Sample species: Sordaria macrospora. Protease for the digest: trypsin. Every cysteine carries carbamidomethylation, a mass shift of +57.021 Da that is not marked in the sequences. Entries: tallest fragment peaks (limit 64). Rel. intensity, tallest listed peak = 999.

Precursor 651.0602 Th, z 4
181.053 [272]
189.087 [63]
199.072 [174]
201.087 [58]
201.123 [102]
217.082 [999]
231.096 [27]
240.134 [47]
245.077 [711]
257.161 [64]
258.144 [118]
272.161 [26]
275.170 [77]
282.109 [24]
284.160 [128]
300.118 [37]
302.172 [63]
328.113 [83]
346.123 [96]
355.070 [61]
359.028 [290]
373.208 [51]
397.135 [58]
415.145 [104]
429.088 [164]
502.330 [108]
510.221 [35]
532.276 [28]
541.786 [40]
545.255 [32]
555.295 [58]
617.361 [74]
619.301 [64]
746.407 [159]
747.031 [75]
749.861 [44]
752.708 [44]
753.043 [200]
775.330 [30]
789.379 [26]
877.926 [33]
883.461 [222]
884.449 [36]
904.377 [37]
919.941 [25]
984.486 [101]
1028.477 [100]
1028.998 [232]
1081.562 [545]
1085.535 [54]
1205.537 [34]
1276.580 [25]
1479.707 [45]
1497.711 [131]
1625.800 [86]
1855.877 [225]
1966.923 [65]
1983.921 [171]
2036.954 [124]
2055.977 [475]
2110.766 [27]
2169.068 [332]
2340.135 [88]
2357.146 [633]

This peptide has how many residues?
Residues: 23.

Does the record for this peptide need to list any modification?
Nope.

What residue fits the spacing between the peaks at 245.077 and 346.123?
The residue matching the gap of 101.046 is threonine (T), residue mass 101.048.

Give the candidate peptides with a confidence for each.
DETSLAETEKEESAPTHEDKVQK - 0.99

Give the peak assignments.
189.09	int TS
201.09	int AE
201.12	int SL
217.08	a2
231.10	int ET
245.08	b2
257.16	y2-H2O
258.14	y2-NH3
272.16	int SLA
275.17	y2
284.16	int TSL-H2O
302.17	int TSL
328.11	b3-H2O
346.12	b3
373.21	int TSLA
415.15	b4-H2O
502.33	y4
532.28	y9-H2O^2+
617.36	y5
619.30	y16^3+
746.41	y6
752.71	y20^3+
877.93	y15^2+
883.46	y7
919.94	y16-NH3^2+
1028.48	y18^2+
1081.56	y9
1479.71	y13-H2O
1497.71	y13
1625.80	y14
1855.88	y16
1966.92	y17-H2O
2055.98	y18
2169.07	y19
2340.14	y21-NH3
2357.15	y21

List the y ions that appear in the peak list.
y2, y4, y5, y6, y7, y9, y13, y14, y15, y16, y18, y19, y20 and y21.

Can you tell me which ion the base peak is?
Peak at m/z 217.082, assigned a2: the first 2 residues (DE), charge 1+, minus CO.